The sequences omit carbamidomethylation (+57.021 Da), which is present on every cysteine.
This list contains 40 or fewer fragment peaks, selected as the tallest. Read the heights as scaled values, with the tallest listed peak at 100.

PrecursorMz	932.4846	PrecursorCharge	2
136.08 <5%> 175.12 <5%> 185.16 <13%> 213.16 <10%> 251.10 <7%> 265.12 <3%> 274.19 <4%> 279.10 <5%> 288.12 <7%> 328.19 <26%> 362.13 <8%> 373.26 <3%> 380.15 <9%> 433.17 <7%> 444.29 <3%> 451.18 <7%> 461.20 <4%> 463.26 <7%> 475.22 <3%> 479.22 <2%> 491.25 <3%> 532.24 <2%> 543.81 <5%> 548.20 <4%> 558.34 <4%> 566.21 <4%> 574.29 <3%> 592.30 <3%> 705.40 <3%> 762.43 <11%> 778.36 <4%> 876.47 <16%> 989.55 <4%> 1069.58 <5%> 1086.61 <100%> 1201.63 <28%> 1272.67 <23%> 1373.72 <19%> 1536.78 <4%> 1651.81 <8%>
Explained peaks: {"175.12": "y1", "274.19": "y2", "373.26": "y3", "444.29": "y4", "558.34": "y5", "705.40": "y6", "762.43": "y7", "876.47": "y8", "989.55": "y9", "1086.61": "y10", "543.81": "y10++", "1201.63": "y11", "1272.67": "y12", "1373.72": "y13", "1536.78": "y14", "1651.81": "y15", "213.16": "b2", "328.19": "b3", "491.25": "b4", "592.30": "b5", "778.36": "b7", "1069.58": "y10-NH3", "574.29": "b5-H2O", "185.16": "a2", "463.26": "a4", "251.10": "internal DY-CO", "265.12": "internal YT", "279.10": "internal DY", "288.12": "internal TAD", "362.13": "internal DYT-H2O", "380.15": "internal DYT", "451.18": "internal DYTA", "479.22": "internal VDYT", "136.08": "immonium Y"}
Top candidate: IVDYTADPINGFNAVVR (99%)
Molecular formula: C84H130N22O26; Calculated monoisotopic mass: 1862.9527 Da; Intensity explained: 94%; Cleavages seen: 15 of 16; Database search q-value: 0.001; Protein's organism: Drosophila melanogaster; Precursor neutral mass: 1862.955 Da

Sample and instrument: Origin (species): Drosophila melanogaster. The study asks how the Drosophila endopeptidase Neprilysin 4 (Nep4) regulates SERCA-inhibitory Sarcolamban micropeptides, and through them muscle contraction and heart function. In this dataset, anti-GFP pull-downs from third instar larvae expressing GFP-tagged Nep4 in muscle were run to find interaction partners. Label-free quantification was planned against GFP-only control genotypes. Sample conditions: material: third instar larvae; genotype: mef2-Gal4 > UAS-Nep4A::roGFP (muscle overexpression of GFP-tagged Nep4); treatment: bait: Nep4A::roGFP; extract: anti-GFP pull-down, on-bead tryptic digest. Digestion protease: trypsin. Instrument = Q Exactive.